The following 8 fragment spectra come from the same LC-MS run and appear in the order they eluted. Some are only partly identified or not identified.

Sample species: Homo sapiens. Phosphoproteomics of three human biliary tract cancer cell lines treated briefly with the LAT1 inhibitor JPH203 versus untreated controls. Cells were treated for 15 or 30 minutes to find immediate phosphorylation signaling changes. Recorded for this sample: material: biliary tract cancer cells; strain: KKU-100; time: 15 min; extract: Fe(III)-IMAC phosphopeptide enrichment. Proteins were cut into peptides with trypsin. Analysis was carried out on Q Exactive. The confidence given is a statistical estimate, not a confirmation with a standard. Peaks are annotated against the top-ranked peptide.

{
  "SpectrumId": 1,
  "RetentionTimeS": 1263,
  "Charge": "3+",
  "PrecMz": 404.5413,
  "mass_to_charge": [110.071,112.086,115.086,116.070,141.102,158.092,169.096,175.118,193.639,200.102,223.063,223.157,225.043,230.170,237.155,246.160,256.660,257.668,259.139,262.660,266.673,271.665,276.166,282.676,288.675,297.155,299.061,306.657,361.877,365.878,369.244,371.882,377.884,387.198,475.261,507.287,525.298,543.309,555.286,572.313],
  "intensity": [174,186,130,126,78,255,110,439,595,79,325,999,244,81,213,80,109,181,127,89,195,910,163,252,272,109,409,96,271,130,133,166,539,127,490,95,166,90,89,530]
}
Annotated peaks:
b3-H3PO4^2+ 271.665
b1^2+ 193.639
y5 572.313
y4 475.261
y1 175.118
y1-NH3 158.092
b2^2+ 237.155
R-NH3 immonium 112.086
parent-H3PO4^3+ 371.882
y2 276.166
y3-NH3 387.198
y2-NH3 259.139
internal-PA 169.096
internal-PAQ 297.155
y5-NH3 555.286
cleaved tag 230.170
internal-AQ 200.102
internal-PA-CO 141.102
Peptide: (tmt)-RSS(ph)PAQTR (95%)
Precursor mass error: -0.1 ppm

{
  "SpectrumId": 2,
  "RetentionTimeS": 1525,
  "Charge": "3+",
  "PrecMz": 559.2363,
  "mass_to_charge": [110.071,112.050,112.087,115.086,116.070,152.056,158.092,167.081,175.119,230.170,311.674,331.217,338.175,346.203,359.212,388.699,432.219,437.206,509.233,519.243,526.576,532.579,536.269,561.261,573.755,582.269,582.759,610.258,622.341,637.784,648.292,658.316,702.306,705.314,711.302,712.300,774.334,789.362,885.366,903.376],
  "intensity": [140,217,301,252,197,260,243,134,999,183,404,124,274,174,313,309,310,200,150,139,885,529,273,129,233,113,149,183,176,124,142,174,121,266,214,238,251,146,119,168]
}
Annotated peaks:
y1 175.119
parent-H3PO4^3+ 526.576
b1 359.212
y3 432.219
R-NH3 immonium 112.087
b3^2+ 338.175
y6 705.314
y7-H3PO4 774.334
y1-NH3 158.092
b8-H3PO4^2+ 573.755
b5-H3PO4^2+ 437.206
y10-H3PO4^2+ 610.258
cleaved tag 230.170
b3-NH3 658.316
y8-H3PO4 903.376
b7-H3PO4^2+ 509.233
y5 648.292
b2 519.243
y4 561.261
a1 331.217
b9-H3PO4^2+ 637.784
b10-H3PO4^2+ 702.306
Peptide: (tmt)-EC(cam)RES(ph)GSEQER (99%)
Precursor mass error: -0.1 ppm

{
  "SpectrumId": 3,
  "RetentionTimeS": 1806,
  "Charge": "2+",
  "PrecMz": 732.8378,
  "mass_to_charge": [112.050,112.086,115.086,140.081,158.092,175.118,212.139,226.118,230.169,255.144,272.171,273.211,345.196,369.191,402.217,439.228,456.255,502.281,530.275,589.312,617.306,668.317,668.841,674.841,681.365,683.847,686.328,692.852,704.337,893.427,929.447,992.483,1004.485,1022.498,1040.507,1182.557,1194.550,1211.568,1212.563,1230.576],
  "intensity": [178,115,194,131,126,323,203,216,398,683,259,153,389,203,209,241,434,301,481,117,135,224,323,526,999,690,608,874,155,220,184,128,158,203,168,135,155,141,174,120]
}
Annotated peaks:
y6 681.365
parent-H3PO4^2+ 683.847
y2-NH3 255.144
b5-H3PO4 686.328
b3 530.275
y4 456.255
cleaved tag 230.169
b1 345.196
y1 175.118
a3 502.281
y2 272.171
y4-NH3 439.228
internal-PQ 226.118
b2 402.217
y10-H3PO4 1022.498
b4 617.306
y1-NH3 158.092
a4 589.312
R-NH3 immonium 112.086
Peptide: (tmt)-DGQSS(ph)PQPSPR (98%)
Precursor mass error: +0.1 ppm

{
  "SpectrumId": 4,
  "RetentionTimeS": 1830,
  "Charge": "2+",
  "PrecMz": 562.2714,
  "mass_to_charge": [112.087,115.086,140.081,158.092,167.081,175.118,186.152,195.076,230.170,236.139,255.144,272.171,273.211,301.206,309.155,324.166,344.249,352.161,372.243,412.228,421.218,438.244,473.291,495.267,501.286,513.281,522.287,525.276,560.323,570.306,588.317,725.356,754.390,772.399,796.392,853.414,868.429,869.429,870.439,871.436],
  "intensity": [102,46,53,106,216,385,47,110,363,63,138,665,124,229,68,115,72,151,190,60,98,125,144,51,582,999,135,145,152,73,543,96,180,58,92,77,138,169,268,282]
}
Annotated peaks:
parent-H3PO4^2+ 513.281
y2 272.171
b3 501.286
b4 588.317
y1 175.118
cleaved tag 230.170
b1 301.206
b2 372.243
b6-H3PO4 754.390
a4 560.323
y5-H3PO4 525.276
a3 473.291
y2-NH3 255.144
y4-H3PO4 438.244
a1 273.211
y1-NH3 158.092
R-NH3 immonium 112.087
y7-H3PO4 725.356
b4-H2O 570.306
a2 344.249
Peptide: (tmt)-AAESPS(ph)PR (99%)
Precursor mass error: +0.8 ppm

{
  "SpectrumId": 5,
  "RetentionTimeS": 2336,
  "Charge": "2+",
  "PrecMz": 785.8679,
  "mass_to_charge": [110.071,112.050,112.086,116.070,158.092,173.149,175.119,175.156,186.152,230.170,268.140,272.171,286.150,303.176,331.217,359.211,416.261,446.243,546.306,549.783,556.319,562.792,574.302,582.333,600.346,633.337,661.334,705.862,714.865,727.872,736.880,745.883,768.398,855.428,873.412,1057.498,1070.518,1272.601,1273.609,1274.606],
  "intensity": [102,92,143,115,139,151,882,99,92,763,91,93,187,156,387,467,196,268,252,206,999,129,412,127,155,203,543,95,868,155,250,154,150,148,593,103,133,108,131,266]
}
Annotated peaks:
y1 175.119
cleaved tag 230.170
b6 873.412
b4 661.334
b1 359.211
b3 574.302
a1 331.217
b2 446.243
a3 546.306
parent-H3PO4^2+ 736.880
a4 633.337
y3 416.261
y2-NH3 286.150
y2 303.176
y5-H3PO4 600.346
R-NH3 immonium 112.086
y1-NH3 158.092
b8-H3PO4 1057.498
Peptide: (tmt)-ESQSPDTT(ph)IQR (80%); else (tmt)-ESQSPDT(ph)TIQR (15%)

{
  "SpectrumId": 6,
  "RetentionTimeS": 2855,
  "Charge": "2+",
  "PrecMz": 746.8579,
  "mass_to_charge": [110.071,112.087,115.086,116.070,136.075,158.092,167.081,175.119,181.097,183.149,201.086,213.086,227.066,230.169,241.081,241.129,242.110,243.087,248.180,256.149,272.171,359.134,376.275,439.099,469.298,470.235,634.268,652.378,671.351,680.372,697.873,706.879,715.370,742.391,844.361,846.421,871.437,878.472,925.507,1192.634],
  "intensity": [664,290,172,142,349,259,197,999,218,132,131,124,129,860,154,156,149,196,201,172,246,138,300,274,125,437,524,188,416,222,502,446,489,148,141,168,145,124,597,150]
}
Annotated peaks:
y1 175.119
y8 925.507
parent-H3PO4^2+ 697.873
y6 715.370
b4-H3PO4 470.235
R-NH3 immonium 112.087
y1-NH3 158.092
b6-H3PO4 680.372
b8-H3PO4 878.472
b2-H2O 213.086
Peptide: (ac)-STRT(ph)PLPTVNER (75%); else (ac)-ST(ph)RTPLPTVNER (5%); else (ac)-S(ph)TRTPLPTVNER (5%)

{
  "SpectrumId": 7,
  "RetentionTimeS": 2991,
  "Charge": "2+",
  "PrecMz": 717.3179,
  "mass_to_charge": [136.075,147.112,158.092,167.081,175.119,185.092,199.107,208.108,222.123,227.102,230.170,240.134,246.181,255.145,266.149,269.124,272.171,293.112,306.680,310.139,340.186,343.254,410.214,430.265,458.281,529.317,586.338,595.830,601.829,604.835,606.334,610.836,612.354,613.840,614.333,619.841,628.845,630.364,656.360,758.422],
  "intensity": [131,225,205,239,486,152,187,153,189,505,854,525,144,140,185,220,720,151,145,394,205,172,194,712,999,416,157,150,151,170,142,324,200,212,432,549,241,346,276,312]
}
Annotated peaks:
b2 458.281
cleaved tag 230.170
y2 272.171
y1 175.119
b4-H3PO4 614.333
y1-NH3 158.092
b1 343.254
y2-NH3 255.145
Peptide: (tmt)-LDSS(ph)PVSS(ph)PR (70%); else (tmt)-LDS(ph)SPVSS(ph)PR (15%); else (tmt)-LDSS(ph)PVS(ph)SPR (5%)

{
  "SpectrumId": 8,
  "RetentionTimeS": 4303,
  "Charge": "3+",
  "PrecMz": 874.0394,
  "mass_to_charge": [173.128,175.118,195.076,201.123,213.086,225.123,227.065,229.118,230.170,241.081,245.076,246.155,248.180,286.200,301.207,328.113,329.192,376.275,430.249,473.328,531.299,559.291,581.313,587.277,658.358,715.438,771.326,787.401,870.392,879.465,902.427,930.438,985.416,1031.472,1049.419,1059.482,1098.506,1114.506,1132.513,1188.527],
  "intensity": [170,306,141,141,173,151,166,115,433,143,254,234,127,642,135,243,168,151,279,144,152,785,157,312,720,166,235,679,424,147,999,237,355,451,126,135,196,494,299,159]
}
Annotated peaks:
b6 902.427
b3 559.291
b4 658.358
b5 787.401
b8-H2O 1114.506
b7 1031.472
cleaved tag 230.170
y5-CH4SO 587.277
y1 175.118
b8 1132.513
b2 430.249
internal-ED 245.076
y2 246.155
internal-TV-CO 173.128
y3-CH4SO 329.192
internal-ED-H2O 227.065
a3 531.299
internal-TV 201.123
b1 301.207
y9-H3PO4 1049.419
internal-EV 229.118
Peptide: (tmt)-AEEVEDETVELDVS(ph)DEEM(ox)AR (99%)
Precursor mass error: -0.8 ppm